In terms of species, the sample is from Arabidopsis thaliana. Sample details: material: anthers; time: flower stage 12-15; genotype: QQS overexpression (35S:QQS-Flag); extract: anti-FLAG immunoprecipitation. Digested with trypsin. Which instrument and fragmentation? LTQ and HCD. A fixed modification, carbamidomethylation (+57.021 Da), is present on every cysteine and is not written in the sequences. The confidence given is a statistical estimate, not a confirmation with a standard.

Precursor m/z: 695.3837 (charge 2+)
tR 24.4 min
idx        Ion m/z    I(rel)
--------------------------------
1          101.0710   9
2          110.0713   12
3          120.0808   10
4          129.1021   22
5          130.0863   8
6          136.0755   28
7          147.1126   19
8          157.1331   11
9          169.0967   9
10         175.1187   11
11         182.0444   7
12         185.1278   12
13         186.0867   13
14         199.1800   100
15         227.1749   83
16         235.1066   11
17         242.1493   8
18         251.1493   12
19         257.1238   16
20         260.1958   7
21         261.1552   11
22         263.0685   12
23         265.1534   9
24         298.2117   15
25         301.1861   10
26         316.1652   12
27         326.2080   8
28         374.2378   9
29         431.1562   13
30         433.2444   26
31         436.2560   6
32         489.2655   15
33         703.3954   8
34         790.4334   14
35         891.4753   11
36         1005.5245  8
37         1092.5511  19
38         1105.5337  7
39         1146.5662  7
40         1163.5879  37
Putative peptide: ILASNTSTIDLNK - high, 99%
Chemical formula: C59H104N16O22 | Precursor error: +1.2 ppm | Observed mass: 1388.753 Da | Residues whose order the peaks leave open: T8-I9
Annotation: y1 = 147.11, y2 = 261.16, y3 = 374.24, y4 = 489.27, y6 = 703.40, y7 = 790.43, y8 = 891.48, y9 = 1005.52, y10 = 1092.55, y11 = 1163.59, b2 = 227.17, b3 = 298.21, y1-H2O = 129.10, y1-NH3 = 130.09, y11-NH3 = 1146.57, a2 = 199.18, int(LA-CO) = 157.13, int(LA) = 185.13